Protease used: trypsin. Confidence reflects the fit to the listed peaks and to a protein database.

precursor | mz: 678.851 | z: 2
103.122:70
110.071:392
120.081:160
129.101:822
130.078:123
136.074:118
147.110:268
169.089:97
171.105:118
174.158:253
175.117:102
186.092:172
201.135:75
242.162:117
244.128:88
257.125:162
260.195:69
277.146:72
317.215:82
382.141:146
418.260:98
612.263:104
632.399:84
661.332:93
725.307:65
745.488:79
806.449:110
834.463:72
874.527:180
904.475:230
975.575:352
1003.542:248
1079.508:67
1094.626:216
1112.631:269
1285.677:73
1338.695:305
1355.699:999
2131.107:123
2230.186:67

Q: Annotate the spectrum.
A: 110.071 (immonium H), 129.101 (y(1)-H2O), 147.110 (y(1)), 260.195 (y(2)), 317.215 (y(3)), 382.141 (b(3)), 418.260 (y(4)), 632.399 (y(6)), 725.307 (b(6)), 745.488 (y(7)), 874.527 (y(8)), 975.575 (y(9)), 1079.508 (b(10)-H2O), 1094.626 (y(10)-H2O), 1112.631 (y(10))

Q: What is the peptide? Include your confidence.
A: DEHTEITLTGLK
Conf.: almost certain, 99%
Alternative assignments: -

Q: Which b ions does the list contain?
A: b3 and b6.

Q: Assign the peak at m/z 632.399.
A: m/z 632.399 is identified as y(6), representing the last 6 residues (TLTGLK), charge 1+.